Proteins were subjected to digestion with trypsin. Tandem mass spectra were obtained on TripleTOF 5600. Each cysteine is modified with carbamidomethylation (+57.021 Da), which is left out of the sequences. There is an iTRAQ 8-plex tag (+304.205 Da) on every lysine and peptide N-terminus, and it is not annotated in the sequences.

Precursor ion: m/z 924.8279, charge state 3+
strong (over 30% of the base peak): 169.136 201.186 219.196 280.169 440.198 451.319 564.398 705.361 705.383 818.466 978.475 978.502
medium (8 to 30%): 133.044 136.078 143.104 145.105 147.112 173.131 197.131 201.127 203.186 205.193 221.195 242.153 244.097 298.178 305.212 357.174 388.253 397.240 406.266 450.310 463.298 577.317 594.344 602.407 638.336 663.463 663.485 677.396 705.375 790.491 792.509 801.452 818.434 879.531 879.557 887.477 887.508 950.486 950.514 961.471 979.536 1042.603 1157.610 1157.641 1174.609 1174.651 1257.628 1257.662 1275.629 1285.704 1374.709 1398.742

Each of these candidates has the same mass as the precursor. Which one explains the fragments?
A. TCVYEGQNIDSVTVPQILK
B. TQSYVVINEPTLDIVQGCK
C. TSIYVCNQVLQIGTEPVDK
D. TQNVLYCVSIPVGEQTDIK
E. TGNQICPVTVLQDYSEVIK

Option E, TGNQICPVTVLQDYSEVIK. The b and y ions that match come to 3 for A, 2 for B, 2 for C, 3 for D and 15 for E.

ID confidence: very high, 99%
Assigned peaks: {"b4+": 705.383, "b5+": 818.466, "b6+": 978.502, "y1+": 451.319, "y2+": 564.398, "int LQD": 357.174, "b9-H2O+": 1257.662, "b3+": 577.317, "intact tag": 305.212, "y3+": 663.463, "b1+": 406.266, "imm(C(cam))": 133.044, "int PVT": 298.178, "b8+": 1174.609, "y5+": 879.557, "y4+": 792.509, "y6+": 1042.603, "b5-NH3+": 801.452, "y7+": 1157.641, "imm(Y)": 136.078, "b8-NH3+": 1157.610, "b10+": 1374.709, "b6-NH3+": 961.471, "y4-NH3++": 388.253, "y8+": 1285.704}